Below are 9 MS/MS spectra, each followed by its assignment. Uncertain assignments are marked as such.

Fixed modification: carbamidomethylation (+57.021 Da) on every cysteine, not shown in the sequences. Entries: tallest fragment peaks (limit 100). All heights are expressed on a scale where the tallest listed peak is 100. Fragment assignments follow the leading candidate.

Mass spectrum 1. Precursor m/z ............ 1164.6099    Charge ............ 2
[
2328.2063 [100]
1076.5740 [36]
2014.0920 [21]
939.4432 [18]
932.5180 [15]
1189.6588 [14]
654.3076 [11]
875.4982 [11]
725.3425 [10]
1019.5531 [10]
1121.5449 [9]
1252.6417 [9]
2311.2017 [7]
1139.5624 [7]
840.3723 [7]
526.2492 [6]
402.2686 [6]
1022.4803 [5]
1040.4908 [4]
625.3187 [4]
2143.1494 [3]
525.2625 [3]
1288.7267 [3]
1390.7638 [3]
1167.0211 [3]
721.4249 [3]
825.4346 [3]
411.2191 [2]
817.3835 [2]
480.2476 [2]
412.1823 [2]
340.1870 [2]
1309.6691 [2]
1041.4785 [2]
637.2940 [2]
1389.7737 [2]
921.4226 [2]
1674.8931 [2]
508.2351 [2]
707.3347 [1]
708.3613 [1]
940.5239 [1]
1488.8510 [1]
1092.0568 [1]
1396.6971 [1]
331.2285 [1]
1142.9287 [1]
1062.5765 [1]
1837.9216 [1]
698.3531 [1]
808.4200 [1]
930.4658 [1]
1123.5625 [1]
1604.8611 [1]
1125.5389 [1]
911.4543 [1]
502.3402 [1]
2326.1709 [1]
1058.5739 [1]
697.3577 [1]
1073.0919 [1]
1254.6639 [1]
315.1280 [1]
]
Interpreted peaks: nothing assigned
Best hit: unassigned

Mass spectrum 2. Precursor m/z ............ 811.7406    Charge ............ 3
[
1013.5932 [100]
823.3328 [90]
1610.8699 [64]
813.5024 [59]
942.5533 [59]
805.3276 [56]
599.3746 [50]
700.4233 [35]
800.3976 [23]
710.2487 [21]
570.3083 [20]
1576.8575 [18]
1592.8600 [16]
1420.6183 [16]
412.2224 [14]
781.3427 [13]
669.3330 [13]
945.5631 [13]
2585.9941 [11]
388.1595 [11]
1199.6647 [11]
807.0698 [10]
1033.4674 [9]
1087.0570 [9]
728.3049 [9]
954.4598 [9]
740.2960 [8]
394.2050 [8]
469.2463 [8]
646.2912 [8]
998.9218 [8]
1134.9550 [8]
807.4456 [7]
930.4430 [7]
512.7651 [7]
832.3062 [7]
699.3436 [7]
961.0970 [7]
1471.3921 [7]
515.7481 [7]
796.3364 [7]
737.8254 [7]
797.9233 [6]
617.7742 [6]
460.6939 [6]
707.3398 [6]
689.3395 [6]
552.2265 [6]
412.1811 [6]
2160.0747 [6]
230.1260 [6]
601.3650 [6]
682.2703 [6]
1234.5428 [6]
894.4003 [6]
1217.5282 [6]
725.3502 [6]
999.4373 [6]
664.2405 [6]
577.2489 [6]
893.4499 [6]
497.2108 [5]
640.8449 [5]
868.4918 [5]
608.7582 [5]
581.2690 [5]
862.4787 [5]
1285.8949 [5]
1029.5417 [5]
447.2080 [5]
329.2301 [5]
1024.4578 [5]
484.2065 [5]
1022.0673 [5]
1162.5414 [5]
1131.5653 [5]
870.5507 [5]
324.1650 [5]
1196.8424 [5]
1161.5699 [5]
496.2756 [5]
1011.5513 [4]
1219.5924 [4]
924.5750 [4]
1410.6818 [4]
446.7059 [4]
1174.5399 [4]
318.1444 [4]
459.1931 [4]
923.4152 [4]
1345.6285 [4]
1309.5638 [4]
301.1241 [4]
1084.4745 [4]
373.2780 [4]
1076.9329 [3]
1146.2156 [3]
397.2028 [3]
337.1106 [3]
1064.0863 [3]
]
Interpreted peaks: 373.2780 (y3), 599.3746 (y5), 700.4233 (y6), 813.5024 (y7), 942.5533 (y8), 1013.5932 (y9), 1199.6647 (y10), 1610.8699 (y14), 862.4787 (y15^2), 710.2487 (b5), 823.3328 (b6), 460.6939 (b7^2), 1033.4674 (b8), 1234.5428 (b10), 617.7742 (b10^2), 1420.6183 (b11), 1592.8600 (y14-H2O), 484.2065 (b4-H3PO4), 725.3502 (b6-H3PO4), 805.3276 (b6-H2O), 1217.5282 (b10-NH3), 737.8254 (b12-NH3^2), 388.1595 (int SNW), 669.3330 (int PLSNWA)
Best hit: ERS[Phospho]EQIPLSNWAELTPELLK - 95%
Modifications: phosphorylation on S3
Molecular formula: C105H170N27O37P
Mass error: +0.5 ppm
Taxon: Mus musculus

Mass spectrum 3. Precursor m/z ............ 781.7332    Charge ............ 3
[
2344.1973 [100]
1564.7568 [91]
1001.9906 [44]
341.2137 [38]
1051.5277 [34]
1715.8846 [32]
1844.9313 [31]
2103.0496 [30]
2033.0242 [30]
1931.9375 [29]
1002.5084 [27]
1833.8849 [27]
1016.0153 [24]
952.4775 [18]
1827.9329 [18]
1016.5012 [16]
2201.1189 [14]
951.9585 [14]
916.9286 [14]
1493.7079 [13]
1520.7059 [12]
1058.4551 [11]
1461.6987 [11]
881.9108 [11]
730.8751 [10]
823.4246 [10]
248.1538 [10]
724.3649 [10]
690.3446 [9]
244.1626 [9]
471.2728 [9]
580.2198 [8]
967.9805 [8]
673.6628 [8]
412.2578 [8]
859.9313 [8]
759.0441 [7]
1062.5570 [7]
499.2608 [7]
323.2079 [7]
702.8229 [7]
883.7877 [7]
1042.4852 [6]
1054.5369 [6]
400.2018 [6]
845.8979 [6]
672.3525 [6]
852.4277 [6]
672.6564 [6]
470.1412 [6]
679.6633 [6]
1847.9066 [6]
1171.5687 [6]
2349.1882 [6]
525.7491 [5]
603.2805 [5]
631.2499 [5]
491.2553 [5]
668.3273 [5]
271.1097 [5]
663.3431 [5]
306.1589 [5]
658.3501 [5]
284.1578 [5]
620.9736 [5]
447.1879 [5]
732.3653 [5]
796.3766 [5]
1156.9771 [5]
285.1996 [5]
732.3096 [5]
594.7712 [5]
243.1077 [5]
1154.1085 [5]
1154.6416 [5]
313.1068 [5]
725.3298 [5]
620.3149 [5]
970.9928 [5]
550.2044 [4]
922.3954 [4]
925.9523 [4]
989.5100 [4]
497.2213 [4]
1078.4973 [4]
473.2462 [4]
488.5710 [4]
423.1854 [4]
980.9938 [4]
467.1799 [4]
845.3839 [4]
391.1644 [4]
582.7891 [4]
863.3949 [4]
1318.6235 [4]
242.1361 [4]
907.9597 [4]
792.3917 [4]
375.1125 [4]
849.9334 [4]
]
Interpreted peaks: 244.1626 (y2), 341.2137 (y3), 412.2578 (y4), 1715.8846 (y16), 1844.9313 (y17), 1016.0153 (y18^2), 1051.5277 (y19^2), 2201.1189 (y20), 499.2608 (b5), 491.2553 (b10^2), 1461.6987 (b14), 852.4277 (b16^2), 916.9286 (b17^2), 1931.9375 (b18), 1001.9906 (b19^2), 323.2079 (y3-H2O), 849.9334 (y16-NH3^2), 1827.9329 (y17-NH3), 471.2728 (a5)
Best hit: AAVAWEAGKPLSIEEIEVAPPK with a calcium ion in place of two protons (+37.947 Da); the site is not settled - 90%
Taxon: Mus musculus

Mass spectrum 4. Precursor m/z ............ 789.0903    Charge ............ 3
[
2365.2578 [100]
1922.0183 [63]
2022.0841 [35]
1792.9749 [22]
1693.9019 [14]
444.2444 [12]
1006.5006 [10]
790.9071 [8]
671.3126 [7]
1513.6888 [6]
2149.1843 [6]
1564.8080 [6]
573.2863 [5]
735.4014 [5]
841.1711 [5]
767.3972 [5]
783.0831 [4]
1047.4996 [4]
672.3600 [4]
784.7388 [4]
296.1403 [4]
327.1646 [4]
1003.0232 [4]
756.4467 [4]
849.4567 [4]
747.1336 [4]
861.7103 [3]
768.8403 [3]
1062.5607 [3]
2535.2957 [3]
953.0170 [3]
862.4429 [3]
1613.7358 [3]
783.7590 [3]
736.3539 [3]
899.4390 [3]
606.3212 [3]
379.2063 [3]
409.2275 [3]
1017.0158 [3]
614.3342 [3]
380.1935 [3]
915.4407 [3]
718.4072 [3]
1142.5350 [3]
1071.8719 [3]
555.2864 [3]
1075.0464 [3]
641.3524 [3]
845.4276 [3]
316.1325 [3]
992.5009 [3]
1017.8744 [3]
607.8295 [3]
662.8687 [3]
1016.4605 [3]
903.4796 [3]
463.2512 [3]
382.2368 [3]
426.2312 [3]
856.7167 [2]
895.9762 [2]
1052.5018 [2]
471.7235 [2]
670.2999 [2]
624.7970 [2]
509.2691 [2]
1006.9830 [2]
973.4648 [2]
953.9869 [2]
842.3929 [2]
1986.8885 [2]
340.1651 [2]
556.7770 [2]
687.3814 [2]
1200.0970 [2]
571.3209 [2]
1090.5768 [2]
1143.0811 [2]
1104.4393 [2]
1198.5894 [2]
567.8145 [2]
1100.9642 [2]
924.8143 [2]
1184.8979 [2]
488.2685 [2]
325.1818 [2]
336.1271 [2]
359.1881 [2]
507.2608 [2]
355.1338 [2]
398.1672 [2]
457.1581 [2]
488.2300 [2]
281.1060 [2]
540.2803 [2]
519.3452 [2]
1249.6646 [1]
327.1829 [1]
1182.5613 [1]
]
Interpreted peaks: 379.2063 (y3), 507.2608 (y4), 862.4429 (y7), 556.7770 (y9^2), 790.9071 (y13^2), 1693.9019 (y14), 1792.9749 (y15), 1922.0183 (y16), 2149.1843 (y18), 444.2444 (b4), 573.2863 (b5), 672.3600 (b6), 359.1881 (y6-NH3^2), 845.4276 (y7-NH3), 327.1646 (b3-H2O), 426.2312 (b4-H2O), 555.2864 (b5-H2O), 783.0831 (parent-H2O^3), 2365.2578 (parent), 463.2512 (int VLLD[Cation:Na])
Best hit: TDKVEVLQQVLLDQQVQFGR and a sodium ion in place of a proton (+21.982 Da), position not fixed by the fragments - 40%

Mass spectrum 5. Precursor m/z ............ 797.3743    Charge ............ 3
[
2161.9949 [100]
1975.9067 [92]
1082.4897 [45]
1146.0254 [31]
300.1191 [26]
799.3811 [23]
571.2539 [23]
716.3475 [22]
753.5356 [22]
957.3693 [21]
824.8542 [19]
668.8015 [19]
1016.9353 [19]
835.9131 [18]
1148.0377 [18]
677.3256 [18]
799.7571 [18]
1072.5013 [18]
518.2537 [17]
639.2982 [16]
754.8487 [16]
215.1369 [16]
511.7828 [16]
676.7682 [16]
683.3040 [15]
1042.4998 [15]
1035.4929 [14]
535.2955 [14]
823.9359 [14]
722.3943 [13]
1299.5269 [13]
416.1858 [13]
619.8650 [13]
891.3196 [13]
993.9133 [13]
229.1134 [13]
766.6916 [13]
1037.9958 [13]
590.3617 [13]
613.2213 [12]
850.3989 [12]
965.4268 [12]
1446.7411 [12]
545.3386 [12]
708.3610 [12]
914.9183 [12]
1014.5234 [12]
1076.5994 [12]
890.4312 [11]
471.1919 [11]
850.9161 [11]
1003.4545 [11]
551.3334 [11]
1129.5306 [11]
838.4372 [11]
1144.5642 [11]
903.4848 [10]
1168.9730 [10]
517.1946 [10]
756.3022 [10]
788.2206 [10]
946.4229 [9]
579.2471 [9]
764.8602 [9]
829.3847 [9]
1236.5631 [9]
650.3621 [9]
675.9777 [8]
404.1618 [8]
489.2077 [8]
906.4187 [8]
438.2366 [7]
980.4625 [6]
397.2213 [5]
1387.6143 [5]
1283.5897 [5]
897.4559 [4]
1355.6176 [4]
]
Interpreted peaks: 829.3847 (y7), 850.3989 (y15^2), 914.9183 (y16^2), 1975.9067 (y17), 1037.9958 (y18^2), 2161.9949 (y19), 1146.0254 (y20^2), 906.4187 (y16-NH3^2), 1072.5013 (y19-H2O^2), 300.1191 (int DSP)
Best hit: VESVFETLVEDSPEEESTLTK and a sodium ion in place of a proton (+21.982 Da), position not fixed by the fragments - 40%

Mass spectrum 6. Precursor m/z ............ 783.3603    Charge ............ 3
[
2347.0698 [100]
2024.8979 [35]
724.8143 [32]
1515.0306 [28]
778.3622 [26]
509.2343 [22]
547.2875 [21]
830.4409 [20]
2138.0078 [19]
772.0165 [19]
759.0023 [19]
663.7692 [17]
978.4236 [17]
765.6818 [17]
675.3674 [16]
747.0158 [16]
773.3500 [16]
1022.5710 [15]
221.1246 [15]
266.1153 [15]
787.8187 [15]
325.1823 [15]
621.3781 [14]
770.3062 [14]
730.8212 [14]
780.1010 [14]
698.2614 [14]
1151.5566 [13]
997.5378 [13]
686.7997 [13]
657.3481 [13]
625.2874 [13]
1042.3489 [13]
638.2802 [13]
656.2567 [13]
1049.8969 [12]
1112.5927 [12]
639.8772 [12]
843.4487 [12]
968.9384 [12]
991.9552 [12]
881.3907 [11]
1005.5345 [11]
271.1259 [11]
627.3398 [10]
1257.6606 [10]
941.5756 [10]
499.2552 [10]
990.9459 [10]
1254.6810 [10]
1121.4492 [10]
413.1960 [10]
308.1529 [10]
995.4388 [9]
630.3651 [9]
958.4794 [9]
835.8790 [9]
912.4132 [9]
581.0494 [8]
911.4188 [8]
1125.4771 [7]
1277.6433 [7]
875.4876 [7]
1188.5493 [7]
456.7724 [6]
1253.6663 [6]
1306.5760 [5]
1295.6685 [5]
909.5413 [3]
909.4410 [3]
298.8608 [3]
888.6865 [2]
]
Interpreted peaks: 675.3674 (y7), 875.4876 (y9), 1022.5710 (y10), 1295.6685 (y12), 724.8143 (y13^2), 911.4188 (y16^2), 968.9384 (y17^2), 325.1823 (b3), 657.3481 (y7-H2O), 1005.5345 (y10-NH3), 1277.6433 (y12-H2O), 509.2343 (b5-H2O)
Best hit: NPLSDPLYDCIFTVEGAGLTK with a calcium ion in place of two protons (+37.947 Da) (unlocalised) - 40%

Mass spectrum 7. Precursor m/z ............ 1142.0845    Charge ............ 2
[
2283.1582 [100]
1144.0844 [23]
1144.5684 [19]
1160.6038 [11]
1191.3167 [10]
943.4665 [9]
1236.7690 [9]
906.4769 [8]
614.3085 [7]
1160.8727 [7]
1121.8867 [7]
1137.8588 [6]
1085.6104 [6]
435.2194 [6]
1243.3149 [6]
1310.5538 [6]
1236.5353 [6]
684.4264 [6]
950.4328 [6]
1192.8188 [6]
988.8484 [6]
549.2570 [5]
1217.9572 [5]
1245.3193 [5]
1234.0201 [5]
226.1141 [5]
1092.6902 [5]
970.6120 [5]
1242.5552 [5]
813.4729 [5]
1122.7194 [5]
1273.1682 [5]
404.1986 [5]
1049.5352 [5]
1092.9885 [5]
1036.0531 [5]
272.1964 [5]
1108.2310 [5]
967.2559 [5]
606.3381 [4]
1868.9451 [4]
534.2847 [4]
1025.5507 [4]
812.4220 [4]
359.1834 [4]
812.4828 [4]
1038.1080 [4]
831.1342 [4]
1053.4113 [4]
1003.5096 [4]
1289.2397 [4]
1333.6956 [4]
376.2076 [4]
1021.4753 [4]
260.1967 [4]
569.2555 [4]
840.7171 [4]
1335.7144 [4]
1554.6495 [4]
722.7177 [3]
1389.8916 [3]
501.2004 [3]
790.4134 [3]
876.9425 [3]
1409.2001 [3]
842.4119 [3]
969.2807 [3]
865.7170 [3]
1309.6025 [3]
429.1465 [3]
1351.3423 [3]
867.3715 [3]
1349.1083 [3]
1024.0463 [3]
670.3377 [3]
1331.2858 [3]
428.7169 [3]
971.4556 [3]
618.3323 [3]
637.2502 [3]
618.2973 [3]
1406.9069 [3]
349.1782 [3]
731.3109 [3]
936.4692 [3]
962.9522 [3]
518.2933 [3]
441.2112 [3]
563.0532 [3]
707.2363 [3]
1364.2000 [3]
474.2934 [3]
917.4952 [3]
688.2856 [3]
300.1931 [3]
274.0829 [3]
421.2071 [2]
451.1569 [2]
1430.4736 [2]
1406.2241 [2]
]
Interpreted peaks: 260.1967 (y2), 474.2934 (y4), 684.4264 (y6), 812.4828 (y7), 1085.6104 (y9), 1333.6956 (y11), 421.2071 (b4), 534.2847 (b5), 950.4328 (b10)
Best hit: VSSFIAGGCATFLCQPLDVLK - 75%

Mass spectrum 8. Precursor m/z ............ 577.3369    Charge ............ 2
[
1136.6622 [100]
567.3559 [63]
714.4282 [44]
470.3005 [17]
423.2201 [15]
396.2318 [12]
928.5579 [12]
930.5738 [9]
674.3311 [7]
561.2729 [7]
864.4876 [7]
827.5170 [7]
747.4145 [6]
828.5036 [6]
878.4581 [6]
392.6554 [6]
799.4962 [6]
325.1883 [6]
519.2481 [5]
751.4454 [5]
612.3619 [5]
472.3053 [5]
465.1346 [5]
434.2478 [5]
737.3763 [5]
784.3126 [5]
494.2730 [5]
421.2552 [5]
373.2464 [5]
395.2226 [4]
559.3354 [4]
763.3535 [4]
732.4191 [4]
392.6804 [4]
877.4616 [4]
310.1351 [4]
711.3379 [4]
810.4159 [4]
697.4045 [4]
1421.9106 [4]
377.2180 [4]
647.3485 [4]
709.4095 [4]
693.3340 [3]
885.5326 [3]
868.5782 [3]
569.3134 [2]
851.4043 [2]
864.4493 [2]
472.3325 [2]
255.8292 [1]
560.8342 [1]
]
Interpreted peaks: 470.3005 (y4), 567.3559 (y5), 714.4282 (y6), 827.5170 (y7), 928.5579 (y8), 697.4045 (y6-NH3), 310.1351 (b3-NH3), 423.2201 (b4-NH3), 569.3134 (b5-H2O), 864.4876 (b8-H2O)
Best hit: QPTIFPVVPR - 99%
Modifications: none
Molecular formula: C55H88N14O13
Mass error: -5.4 ppm
Taxon: Mus musculus

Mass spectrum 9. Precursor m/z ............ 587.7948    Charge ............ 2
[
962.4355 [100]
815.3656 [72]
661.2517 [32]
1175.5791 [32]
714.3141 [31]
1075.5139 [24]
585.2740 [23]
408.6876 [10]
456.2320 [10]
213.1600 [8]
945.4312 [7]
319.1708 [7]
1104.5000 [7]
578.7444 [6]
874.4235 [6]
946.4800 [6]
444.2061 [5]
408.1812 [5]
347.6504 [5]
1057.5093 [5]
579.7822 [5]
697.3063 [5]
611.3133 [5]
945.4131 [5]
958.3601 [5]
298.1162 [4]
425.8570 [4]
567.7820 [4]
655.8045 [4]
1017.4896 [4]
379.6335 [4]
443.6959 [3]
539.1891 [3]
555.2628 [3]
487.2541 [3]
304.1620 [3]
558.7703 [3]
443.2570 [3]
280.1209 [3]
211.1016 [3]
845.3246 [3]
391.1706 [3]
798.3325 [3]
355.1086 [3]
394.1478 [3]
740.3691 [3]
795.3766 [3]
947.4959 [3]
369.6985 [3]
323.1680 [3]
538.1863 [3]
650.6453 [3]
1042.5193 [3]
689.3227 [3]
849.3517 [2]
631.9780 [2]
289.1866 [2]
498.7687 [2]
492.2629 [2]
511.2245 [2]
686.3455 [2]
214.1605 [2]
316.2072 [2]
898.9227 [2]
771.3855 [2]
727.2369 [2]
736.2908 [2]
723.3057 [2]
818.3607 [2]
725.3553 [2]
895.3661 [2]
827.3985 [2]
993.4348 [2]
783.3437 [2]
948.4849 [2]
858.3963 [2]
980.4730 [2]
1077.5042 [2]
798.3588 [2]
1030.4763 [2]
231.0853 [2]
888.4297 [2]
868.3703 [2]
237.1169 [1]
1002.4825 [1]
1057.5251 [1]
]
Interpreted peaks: 319.1708 (y3), 456.2320 (y4), 585.2740 (y5), 714.3141 (y6), 815.3656 (y7), 408.1812 (y7^2), 962.4355 (y8), 1075.5139 (y9), 213.1600 (b2), 798.3325 (y7-NH3), 945.4131 (y8-NH3), 1057.5093 (y9-H2O), 443.2570 (b4-H2O)
Best hit: VLFTEEHGSR - 99%
Modifications: none
Molecular formula: C51H79N15O17
Mass error: -2.4 ppm
Taxon: Mus musculus

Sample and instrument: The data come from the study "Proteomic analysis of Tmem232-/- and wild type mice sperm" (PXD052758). The sample was sourced from Mus musculus. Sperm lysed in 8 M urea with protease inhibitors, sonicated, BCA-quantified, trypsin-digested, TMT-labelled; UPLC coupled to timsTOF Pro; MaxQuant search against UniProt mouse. Enzymatic digestion was performed using trypsin. The data come from timsTOF Pro. Fragment m/z values are singly charged equivalents where a charge could be assigned, and as recorded otherwise.